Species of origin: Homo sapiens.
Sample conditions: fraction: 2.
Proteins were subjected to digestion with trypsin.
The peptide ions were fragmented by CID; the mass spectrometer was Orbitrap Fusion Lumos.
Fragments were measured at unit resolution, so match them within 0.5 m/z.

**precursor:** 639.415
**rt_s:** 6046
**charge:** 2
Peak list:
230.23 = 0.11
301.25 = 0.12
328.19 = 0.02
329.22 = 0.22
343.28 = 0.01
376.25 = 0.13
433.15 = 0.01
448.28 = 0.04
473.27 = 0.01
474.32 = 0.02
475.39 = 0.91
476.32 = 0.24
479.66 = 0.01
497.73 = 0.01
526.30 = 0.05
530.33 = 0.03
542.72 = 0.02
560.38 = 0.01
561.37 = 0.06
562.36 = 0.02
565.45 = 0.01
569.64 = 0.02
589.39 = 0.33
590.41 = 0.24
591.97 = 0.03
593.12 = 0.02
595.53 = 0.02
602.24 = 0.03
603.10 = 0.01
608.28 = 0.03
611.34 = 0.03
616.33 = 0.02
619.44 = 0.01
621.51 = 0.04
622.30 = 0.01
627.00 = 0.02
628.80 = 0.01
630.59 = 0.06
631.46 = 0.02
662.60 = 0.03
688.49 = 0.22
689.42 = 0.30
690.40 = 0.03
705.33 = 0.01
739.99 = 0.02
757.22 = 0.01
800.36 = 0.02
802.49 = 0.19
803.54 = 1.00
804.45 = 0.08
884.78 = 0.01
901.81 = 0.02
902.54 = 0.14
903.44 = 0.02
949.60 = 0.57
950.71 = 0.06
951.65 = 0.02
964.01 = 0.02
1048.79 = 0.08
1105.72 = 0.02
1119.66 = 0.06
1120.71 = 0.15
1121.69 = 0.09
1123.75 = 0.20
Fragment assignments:
301.25 a1
329.22 b1
376.25 y1
448.28 a2
475.39 y2
476.32 b2
561.37 a3
589.39 b3
590.41 y3
630.59 parent-H2O++
688.49 b4
689.42 y4
690.40 y4 isotope
802.49 y5
803.54 b5
804.45 b5 isotope
902.54 b6
903.44 b6 isotope
949.60 y6
950.71 y6 isotope
Call: (tmt)-VFIVDVK(tmt)
Posterior probability: 0.99
Other possibilities: n/a
Elemental formula: C56[13C]8H106N10[15N]2O14; Explained intensity: 78%; Backbone bonds with an ion: 6 of 6; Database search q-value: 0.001; Protein: Large ribosomal subunit protein uL23 (RPL23A, P62750); Position in protein: 97-103; Organism: Homo sapiens; Measured neutral mass: 1276.815 Da; Termini: one end was not made by the enzyme